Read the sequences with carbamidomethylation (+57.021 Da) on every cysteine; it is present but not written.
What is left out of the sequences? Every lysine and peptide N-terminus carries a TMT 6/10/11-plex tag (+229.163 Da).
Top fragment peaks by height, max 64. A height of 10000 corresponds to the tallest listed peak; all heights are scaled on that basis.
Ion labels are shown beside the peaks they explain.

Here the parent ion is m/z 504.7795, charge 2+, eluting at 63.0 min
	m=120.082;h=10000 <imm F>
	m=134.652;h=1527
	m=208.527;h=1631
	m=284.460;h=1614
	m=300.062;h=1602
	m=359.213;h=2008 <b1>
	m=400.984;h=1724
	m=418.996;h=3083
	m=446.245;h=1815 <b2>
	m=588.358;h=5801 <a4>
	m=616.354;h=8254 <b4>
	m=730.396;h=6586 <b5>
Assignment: ESGINIF (0.95)
Share of listed intensity explained: 76%
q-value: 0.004
Stretches of unproven order: G3-I4, I6-F7

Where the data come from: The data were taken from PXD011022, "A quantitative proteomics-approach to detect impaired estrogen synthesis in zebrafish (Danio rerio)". Organism of origin: Danio rerio. Sample conditions: material: testis; time: 21 days exposure. The digestion used trypsin. Instrument = Q Exactive.